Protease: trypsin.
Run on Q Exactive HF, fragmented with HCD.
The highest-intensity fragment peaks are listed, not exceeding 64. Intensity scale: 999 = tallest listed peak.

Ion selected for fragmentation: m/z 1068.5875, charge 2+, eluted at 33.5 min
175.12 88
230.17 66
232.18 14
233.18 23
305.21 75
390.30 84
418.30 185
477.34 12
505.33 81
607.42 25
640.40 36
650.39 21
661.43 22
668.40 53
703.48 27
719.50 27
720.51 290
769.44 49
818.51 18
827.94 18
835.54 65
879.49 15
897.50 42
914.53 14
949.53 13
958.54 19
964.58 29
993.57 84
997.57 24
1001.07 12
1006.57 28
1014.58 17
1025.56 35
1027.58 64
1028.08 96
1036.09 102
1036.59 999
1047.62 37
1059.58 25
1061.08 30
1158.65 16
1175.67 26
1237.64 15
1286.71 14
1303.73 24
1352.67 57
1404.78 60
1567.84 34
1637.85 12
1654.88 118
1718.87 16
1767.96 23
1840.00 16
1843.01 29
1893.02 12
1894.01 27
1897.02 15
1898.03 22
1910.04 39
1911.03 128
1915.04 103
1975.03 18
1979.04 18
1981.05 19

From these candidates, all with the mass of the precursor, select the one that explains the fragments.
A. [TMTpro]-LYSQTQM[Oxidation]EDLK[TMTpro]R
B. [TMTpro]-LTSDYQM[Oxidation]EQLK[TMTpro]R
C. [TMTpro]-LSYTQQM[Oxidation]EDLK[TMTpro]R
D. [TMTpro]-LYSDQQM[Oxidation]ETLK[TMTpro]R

C fits best. The number of matched b and y ions is 10 for A, 5 for B, 12 for C and 6 for D.

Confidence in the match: confident, 99%
Annotated peaks:
y1 +R: 175.12
y2 +K[TMTpro]: 607.42
y3 +L: 720.51
y4 +D: 835.54
y5 +E: 964.58
y11: 1718.87
b1 +[TMTpro]-L: 418.30
b2 +S: 505.33
b3 +Y: 668.40
b4 +T: 769.44
b5 +Q: 897.50
b6 +Q: 1025.56
y3-NH3: 703.48
y4-NH3: 818.51
y6-CH4SO: 1047.62
y7-CH4SO: 1175.67
y8-CH4SO: 1303.73
y9-CH4SO: 1404.78
y10-CH4SO: 1567.84
y11-CH4SO: 1654.88
b3-H2O: 650.39
b5-H2O: 879.49
b8-CH4SO: 1237.64
b9-CH4SO: 1352.67
a1: 390.30
a2: 477.34
a3: 640.40
a6: 997.57
precursor-CH4SO^2: 1036.59
precursor-H2O^2: 1059.58
whole tag: 305.21